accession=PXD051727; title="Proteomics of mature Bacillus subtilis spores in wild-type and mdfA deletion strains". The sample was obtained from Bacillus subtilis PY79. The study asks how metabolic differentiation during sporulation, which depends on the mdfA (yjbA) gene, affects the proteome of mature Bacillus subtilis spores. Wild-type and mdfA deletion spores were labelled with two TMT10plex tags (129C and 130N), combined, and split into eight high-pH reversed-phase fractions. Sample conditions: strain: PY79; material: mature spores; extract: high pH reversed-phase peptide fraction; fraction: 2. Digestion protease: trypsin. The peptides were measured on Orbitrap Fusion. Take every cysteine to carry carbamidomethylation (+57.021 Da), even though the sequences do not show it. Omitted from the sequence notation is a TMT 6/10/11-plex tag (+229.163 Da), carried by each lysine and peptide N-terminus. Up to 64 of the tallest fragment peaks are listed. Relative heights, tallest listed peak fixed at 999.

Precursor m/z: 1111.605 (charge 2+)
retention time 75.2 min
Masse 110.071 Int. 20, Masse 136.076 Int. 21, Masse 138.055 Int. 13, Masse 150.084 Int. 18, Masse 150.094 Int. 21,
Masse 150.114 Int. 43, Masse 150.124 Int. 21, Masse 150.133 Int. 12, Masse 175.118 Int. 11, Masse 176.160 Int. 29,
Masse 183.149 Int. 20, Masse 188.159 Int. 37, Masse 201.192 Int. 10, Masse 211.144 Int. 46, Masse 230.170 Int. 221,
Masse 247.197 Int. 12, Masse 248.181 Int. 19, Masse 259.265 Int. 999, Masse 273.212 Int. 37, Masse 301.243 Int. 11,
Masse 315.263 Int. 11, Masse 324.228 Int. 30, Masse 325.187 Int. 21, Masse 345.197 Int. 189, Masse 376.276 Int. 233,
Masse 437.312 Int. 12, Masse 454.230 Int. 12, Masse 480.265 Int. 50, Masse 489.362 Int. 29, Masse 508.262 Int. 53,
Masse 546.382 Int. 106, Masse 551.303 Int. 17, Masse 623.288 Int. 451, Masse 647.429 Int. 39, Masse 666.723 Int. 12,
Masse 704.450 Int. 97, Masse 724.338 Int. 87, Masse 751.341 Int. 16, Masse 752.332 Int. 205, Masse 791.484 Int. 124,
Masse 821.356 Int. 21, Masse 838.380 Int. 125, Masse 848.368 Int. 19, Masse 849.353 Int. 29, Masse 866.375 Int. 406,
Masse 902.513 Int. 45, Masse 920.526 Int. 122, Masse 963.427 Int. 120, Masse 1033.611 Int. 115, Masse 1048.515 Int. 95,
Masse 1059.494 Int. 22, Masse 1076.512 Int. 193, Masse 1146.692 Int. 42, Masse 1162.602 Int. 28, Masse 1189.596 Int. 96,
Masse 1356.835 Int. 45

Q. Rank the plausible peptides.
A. DYDENPLIIESGTGIK (prob. 0.99)

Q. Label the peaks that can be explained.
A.
376.276 y1 +K
489.362 y2 +I
546.382 y3 +G
647.429 y4 +T
704.450 y5 +G
791.484 y6 +S
920.526 y7 +E
1033.611 y8 +I
1146.692 y9 +I
1356.835 y11 +PL
345.197 b1 +D
508.262 b2 +Y
623.288 b3 +D
752.332 b4 +E
866.375 b5 +N
963.427 b6 +P
1076.512 b7 +L
1189.596 b8 +I
902.513 y7-H2O
848.368 b5-H2O
849.353 b5-NH3
1059.494 b7-NH3
480.265 a2
724.338 a4
838.380 a5
1048.515 a7
183.149 int PL-CO
211.144 int PL
324.228 int PLI
325.187 int NPL
437.312 int PLII
454.230 int ENPL
136.076 imm. Y
230.170 whole tag

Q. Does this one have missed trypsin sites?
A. Zero.